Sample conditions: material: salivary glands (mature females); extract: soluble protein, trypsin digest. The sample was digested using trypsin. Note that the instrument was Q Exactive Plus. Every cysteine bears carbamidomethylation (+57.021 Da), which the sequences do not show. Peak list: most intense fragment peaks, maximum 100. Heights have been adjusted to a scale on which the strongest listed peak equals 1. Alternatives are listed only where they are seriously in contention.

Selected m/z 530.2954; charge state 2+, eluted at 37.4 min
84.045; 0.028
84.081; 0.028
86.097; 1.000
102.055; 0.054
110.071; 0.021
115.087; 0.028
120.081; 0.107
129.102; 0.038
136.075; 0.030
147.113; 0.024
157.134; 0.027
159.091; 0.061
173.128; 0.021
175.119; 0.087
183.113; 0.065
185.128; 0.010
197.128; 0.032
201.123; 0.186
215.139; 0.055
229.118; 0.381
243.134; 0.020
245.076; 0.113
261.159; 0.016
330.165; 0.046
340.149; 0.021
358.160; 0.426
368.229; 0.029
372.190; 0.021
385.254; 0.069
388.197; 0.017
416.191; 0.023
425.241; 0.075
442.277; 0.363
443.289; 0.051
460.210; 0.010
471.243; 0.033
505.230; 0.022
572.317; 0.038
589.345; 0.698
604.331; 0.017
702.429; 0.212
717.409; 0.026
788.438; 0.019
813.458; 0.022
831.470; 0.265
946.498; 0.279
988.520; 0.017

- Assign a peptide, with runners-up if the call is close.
  IDEIFGPIR - firm, 99%

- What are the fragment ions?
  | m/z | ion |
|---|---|
| 84.045 | E-H2O immonium |
| 86.097 | L/I immonium |
| 102.055 | E immonium |
| 120.081 | F immonium |
| 175.119 | y1+ |
| 201.123 | a2+ |
| 215.139 | internal EI-CO |
| 229.118 | b2+ |
| 243.134 | internal EI |
| 245.076 | internal DE |
| 261.159 | internal IF |
| 330.165 | a3+ |
| 340.149 | b3-H2O+ |
| 358.160 | b3+ |
| 368.229 | y3-NH3+ |
| 385.254 | y3+ |
| 442.277 | y4+ |
| 471.243 | b4+ |
| 505.230 | internal DEIF |
| 572.317 | y5-NH3+ |
| 589.345 | y5+ |
| 702.429 | y6+ |
| 813.458 | y7-H2O+ |
| 831.470 | y7+ |
| 946.498 | y8+ |